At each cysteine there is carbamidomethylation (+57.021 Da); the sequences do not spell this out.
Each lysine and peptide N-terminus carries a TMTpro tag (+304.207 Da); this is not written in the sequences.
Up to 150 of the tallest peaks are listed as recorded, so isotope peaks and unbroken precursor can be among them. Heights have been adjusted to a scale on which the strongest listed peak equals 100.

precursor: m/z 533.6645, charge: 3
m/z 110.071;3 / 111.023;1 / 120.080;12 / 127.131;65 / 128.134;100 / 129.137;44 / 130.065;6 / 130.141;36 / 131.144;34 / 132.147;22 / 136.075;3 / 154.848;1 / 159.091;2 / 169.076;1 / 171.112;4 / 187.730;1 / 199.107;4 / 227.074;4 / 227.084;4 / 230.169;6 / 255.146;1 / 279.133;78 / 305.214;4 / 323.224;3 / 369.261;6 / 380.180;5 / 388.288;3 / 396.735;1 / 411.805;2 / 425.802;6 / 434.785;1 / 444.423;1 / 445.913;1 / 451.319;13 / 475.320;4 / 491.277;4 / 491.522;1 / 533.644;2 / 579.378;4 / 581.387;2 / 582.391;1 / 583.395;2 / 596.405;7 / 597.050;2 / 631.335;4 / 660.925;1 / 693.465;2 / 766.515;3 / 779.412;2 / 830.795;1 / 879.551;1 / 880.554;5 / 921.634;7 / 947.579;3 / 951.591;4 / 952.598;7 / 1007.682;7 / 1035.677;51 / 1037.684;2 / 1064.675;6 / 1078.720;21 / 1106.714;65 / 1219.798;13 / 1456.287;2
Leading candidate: KIANAITPY
Probability: 99%
Elemental formula: C62[13C]14H125N13[15N]4O19; Calculated mass: 1597.9689 Da
Peak annotations:
ion	m/z
reporter ion	127.131
reporter ion	128.134
reporter ion	129.137
reporter ion	130.141
reporter ion	131.144
reporter ion	132.147
imm Y	136.075
int(TP-CO)	171.112
int(TP)	199.107
y2	279.133
whole tag	305.214
b1²⁺	369.261
y3	380.180
b2²⁺	425.802
b7²⁺	660.925
b3	921.634
a4	1007.682
b4	1035.677
a5	1078.720
b5	1106.714
b6	1219.798

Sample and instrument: enzyme=trypsin. Data acquired on Orbitrap Exploris 480. These are deconvoluted peaks, so an ion of higher charge, the precursor included, can appear at its 1+ m/z.